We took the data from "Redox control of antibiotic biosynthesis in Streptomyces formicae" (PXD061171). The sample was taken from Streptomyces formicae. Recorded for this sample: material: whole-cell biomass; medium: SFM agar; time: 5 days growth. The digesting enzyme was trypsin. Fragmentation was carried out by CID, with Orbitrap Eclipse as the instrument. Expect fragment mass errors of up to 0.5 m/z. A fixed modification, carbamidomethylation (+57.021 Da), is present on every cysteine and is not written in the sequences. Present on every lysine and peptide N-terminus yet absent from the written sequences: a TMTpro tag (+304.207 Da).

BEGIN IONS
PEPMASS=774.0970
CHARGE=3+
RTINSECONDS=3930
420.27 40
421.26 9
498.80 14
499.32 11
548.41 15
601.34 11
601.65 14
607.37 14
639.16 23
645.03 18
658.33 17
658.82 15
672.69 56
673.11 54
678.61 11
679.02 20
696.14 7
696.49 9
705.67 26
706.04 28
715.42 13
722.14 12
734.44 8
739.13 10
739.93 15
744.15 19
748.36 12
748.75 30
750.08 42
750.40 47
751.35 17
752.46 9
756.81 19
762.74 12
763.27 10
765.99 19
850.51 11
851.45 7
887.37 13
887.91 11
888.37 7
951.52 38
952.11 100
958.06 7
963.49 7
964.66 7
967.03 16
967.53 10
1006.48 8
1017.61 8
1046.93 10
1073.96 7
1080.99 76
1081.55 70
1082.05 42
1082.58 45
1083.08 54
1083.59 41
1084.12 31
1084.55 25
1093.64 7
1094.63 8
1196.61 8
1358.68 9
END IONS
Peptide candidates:
1) DPAYVIYTSGSTGRPK - fairly high, 90%
Mods: only the fixed ones
Formula: C92[13C]14H168N22[15N]4O31
Monoisotopic mass: 2319.2720 Da
Matched intensity: 14%
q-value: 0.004
Protein: Siderophore biosynthesis non-ribosomal peptide synthetase modules (KY5_3423, A0A291Q9R1)
Protein's organism: Streptomyces formicae
Residues the ladder does not order: P2-V5, Y7-T8, G10-R14, P15-K16
Fragment matches: 548.41 [y2 +PK]; 1006.48 [y7]; 1093.64 [y8 +S]; 951.52 [y15++]; 420.27 [b1 +D]; 850.51 [b5]; 963.49 [b6 +I]; 658.33 [b9++ +YTS]; 887.37 [b14++]; 499.32 [b2-H2O]; 734.44 [b4-NH3]; 421.26 [b1 isotope]; 851.45 [b5 isotope]